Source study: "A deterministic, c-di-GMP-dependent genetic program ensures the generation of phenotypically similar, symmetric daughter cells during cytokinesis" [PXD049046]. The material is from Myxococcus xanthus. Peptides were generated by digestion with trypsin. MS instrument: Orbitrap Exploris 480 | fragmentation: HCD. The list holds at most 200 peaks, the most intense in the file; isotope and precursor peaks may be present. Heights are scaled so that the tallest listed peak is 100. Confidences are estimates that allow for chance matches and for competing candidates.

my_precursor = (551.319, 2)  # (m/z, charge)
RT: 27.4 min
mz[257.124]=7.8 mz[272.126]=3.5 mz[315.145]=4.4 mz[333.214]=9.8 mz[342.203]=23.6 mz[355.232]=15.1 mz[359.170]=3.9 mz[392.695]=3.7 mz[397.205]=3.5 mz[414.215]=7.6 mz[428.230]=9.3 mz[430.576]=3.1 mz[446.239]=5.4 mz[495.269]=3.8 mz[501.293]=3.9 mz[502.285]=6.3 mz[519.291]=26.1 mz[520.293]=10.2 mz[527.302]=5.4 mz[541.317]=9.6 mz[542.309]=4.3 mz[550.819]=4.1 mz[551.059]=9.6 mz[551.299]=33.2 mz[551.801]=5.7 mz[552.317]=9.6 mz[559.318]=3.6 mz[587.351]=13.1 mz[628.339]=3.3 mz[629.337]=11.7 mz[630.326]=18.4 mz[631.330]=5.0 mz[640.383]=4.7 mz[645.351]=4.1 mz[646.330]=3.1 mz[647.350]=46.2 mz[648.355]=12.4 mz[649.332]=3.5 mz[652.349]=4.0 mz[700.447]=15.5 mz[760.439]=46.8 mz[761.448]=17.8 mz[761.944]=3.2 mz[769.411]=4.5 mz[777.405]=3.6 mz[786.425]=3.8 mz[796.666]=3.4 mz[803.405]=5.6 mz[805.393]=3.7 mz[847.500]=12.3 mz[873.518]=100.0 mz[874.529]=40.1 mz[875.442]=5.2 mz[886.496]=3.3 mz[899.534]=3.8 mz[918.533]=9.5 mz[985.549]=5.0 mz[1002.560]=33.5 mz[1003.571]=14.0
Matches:
- VELIQWVSK | 99%
Elemental formula: C52H84N12O14 | Calculated mass: 1100.6230 Da | Matched intensity: 67% | Bond coverage: 6 of 8 | Protein's organism: Myxococcus xanthus
Marked peaks:
- int. QW, 315.145
- y3, 333.214
- b3, 342.203
- int. LIQ, 355.232
- int. QWV, 414.215
- int. IQW, 428.230
- y4, 519.291
- y4 13C, 520.293
- prec-18^2+, 542.309
- y5-18, 629.337
- y5-17, 630.326
- y5-17 13C, 631.330
- y5, 647.350
- y5 13C, 648.355
- y6, 760.439
- y6 13C, 761.448
- b6, 769.411
- y7, 873.518
- y7 13C, 874.529
- y8-17, 985.549
- y8, 1002.560
- y8 13C, 1003.571